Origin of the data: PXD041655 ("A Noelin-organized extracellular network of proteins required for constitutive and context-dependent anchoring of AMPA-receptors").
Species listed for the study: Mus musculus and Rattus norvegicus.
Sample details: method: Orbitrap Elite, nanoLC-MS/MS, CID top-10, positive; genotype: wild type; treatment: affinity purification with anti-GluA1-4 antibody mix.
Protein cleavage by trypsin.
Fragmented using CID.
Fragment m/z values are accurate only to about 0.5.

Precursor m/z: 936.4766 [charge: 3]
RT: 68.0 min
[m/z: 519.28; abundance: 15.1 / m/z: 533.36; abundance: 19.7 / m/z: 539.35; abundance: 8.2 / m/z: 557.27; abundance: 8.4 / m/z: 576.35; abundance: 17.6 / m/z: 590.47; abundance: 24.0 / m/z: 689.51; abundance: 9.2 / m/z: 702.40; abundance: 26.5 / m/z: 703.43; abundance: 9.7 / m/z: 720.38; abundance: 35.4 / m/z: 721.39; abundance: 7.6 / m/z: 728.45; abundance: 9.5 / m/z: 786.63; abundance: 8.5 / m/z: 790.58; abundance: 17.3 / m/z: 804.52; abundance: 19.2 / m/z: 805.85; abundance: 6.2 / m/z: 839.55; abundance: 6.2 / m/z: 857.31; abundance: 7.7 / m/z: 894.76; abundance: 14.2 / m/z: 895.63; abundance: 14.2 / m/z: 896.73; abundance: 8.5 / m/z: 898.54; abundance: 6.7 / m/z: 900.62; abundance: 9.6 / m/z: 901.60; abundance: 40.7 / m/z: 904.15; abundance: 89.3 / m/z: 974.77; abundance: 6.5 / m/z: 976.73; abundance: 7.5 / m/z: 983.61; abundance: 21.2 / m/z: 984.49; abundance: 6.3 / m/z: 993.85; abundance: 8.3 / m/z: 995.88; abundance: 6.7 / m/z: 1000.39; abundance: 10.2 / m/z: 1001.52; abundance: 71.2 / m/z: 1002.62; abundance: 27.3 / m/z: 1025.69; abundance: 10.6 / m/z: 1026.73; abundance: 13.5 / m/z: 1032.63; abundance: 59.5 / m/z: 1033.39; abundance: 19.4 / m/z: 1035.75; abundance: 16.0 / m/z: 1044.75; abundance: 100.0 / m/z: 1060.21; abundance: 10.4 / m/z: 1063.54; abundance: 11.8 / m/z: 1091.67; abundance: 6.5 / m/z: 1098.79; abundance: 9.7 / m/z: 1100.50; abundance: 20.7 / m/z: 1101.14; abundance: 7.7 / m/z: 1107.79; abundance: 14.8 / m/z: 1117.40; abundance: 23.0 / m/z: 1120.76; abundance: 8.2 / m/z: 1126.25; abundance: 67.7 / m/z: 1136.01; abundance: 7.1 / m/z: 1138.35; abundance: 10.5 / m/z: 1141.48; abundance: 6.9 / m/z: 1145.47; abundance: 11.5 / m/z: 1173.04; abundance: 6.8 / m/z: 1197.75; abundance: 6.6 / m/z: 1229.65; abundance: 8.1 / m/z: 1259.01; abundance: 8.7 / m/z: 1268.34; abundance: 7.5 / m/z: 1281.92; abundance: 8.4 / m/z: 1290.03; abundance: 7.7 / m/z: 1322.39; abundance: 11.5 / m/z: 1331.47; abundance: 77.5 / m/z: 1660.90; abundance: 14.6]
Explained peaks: y4 = 519.28, b6-18 = 539.35, b6 = 557.27, y5 = 576.35, y6 = 689.51, b7-18 = 702.40, b7-18 isotope = 703.43, b7 = 720.38, b7 isotope = 721.39, y7 = 790.58, y16(2+) = 805.85, y18(2+) = 904.15, y9 = 976.73, b10-18 = 983.61, b10-18 isotope = 984.49, y20(2+) = 995.88, b10 = 1001.52, b10 isotope = 1002.62, y21-18(2+) = 1035.75, y21(2+) = 1044.75, b22(2+) = 1060.21, y10 = 1063.54, b23-18(2+) = 1107.79, y11 = 1120.76, y22(2+) = 1126.25, b24-18(2+) = 1136.01, b24(2+) = 1145.47, b12 = 1197.75, b26(2+) = 1281.92, b27-18(2+) = 1322.39, b27(2+) = 1331.47
Call: TTAPSVYPLAPVC(+71.04)GGTTGSSVTLGC(+57.02)LVK
Assignment confidence: medium
Precursor neutral mass: 2806.408 Da